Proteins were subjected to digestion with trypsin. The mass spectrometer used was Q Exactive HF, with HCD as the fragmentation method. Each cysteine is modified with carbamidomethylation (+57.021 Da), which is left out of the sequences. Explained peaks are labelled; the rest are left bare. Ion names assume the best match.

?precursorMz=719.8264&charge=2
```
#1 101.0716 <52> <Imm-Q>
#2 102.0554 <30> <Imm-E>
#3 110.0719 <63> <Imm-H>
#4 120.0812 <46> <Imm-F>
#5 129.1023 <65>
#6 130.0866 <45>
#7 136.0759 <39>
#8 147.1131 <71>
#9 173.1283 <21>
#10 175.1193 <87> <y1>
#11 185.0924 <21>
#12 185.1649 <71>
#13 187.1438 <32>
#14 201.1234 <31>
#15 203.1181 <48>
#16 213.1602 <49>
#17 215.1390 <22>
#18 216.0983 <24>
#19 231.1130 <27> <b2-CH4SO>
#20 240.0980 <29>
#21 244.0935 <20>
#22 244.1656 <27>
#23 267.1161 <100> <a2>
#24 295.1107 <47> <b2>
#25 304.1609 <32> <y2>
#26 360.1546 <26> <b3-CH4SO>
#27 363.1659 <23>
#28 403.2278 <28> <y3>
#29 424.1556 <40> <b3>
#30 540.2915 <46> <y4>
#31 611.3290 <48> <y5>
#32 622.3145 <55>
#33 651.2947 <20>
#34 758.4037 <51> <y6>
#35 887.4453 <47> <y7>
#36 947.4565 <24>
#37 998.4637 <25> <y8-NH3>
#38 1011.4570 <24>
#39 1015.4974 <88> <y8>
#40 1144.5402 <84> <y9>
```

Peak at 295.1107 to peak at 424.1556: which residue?
Spacing 129.0449 -> glutamate (E), residue mass 129.0426.

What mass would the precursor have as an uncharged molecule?
The calculation (m/z − 1.00728) × 2 returns 1437.638 Da.

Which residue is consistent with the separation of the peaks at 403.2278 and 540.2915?
The gap amounts to 137.0637; the matching residue is histidine (H) at residue mass 137.0589.

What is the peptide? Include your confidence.
M[Oxidation]FEQEFAHVER (confidence 99%)